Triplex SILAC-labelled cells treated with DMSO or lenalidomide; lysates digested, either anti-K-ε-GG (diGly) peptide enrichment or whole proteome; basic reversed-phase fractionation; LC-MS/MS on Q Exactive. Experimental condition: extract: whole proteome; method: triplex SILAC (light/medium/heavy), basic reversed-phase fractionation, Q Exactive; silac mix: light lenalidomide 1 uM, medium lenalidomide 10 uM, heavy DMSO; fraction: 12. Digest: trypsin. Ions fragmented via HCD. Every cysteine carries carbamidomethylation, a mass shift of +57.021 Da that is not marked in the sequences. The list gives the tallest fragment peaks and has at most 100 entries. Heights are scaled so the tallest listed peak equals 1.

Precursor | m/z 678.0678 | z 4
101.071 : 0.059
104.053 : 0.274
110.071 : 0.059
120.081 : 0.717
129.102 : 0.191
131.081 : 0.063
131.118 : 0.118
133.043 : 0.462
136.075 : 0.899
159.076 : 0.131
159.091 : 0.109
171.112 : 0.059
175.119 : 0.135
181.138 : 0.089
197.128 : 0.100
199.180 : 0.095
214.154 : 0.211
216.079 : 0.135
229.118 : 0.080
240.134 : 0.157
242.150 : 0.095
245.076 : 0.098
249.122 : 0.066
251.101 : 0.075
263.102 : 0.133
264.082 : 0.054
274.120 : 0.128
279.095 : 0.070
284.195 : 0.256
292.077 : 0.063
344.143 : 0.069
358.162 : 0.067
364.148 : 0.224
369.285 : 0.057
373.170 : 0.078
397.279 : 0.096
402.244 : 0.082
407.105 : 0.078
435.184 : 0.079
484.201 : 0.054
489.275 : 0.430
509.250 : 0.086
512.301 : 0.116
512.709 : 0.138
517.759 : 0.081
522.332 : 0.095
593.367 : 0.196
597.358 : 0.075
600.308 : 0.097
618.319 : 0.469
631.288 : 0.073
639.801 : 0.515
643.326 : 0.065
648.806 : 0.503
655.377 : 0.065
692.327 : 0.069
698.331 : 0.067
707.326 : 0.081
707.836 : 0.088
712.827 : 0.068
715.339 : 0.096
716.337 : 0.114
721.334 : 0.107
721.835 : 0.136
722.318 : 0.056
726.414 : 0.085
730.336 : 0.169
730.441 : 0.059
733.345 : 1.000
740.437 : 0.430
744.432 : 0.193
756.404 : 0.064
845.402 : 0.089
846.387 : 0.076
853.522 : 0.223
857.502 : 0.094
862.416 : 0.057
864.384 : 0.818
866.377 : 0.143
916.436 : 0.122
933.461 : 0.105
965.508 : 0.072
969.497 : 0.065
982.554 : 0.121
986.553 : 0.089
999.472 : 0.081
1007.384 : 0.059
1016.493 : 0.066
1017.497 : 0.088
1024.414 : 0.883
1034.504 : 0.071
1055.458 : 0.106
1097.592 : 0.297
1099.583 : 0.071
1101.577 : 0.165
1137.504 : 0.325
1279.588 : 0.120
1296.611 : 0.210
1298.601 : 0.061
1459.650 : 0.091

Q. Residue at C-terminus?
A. Arginine, i.e. R.

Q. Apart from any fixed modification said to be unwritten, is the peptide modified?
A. No.

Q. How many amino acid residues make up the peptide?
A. 22 residues.

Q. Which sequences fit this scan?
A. {"QITKEDFATFDYILCMDESNLR": "confident, 99%"}

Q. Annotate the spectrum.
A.
y1 175.119
y3 402.244
y4 489.275
y5 618.319
y6 733.345
y7 864.384
y8 1024.414
y8²⁺ 512.709
y9 1137.504
y11²⁺ 707.326
y17²⁺ 1055.458
b2 242.150
b7 862.416
b8 933.461
b9 1034.504
b9²⁺ 517.759
b11 1296.611
b11²⁺ 648.806
b12 1459.650
b12²⁺ 730.336
y5-H2O 600.308
y6-H2O 715.339
y8-NH3 1007.384
b6-NH3 698.331
b7-NH3 845.402
b8-NH3 916.436
b9-H2O 1016.493
b9-NH3 1017.497
b9-NH3²⁺ 509.250
b11-NH3 1279.588
b11-H2O²⁺ 639.801
b12-H2O²⁺ 721.334
a1 101.071
a2 214.154
int ED 245.076
int TF 249.122
int DY-CO 251.101
int DF 263.102
int CM-CO 264.082
int LC 274.120
int DY 279.095
int CM 292.077
int TFD 364.148
int KED 373.170
int CMD 407.105
int DFAT 435.184
immonium M 104.053
immonium F 120.081
immonium C(cam) 133.043
immonium Y 136.075
b12-H2O²⁺ iso1 721.835